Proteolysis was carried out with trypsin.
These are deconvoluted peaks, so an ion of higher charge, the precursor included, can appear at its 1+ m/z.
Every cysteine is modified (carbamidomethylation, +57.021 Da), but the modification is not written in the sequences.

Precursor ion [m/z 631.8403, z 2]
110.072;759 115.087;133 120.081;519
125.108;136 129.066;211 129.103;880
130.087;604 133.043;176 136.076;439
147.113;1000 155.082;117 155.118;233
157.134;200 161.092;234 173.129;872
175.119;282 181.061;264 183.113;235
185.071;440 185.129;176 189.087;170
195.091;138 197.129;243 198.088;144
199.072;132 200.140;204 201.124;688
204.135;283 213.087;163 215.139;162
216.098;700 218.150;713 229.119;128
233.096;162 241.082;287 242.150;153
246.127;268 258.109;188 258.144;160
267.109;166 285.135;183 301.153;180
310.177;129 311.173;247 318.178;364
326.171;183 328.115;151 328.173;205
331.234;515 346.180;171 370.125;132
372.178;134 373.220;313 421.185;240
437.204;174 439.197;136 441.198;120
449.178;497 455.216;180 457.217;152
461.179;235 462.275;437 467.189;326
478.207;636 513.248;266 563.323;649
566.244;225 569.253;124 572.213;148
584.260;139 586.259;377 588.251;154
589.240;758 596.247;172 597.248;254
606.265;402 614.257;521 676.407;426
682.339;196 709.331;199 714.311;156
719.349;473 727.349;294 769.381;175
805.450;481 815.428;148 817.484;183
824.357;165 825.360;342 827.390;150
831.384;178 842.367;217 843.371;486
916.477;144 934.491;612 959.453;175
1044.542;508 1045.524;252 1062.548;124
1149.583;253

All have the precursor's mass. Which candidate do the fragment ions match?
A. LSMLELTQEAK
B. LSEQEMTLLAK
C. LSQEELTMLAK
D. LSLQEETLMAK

Choice C, LSQEELTMLAK. Totals of matched b and y ions: 7 for A, 9 for B, 12 for C and 8 for D.

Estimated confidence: 90%
Ions assigned: 147.113 [y1 +K], 218.150 [y2 +A], 331.234 [y3 +L], 462.275 [y4 +M], 563.323 [y5 +T], 676.407 [y6 +L], 805.450 [y7 +E], 934.491 [y8 +E], 1062.548 [y9 +Q], 1149.583 [y10 +S], 201.124 [b2 +LS], 1045.524 [b9], 129.103 [y1-H2O], 130.087 [y1-NH3], 200.140 [y2-H2O], 916.477 [y8-H2O], 1044.542 [y9-H2O], 183.113 [b2-H2O], 311.173 [b3-H2O], 441.198 [b4-NH3], 569.253 [b5-H2O], 682.339 [b6-H2O], 173.129 [a2], 346.180 [int(LTM)], 372.178 [int(EEL)]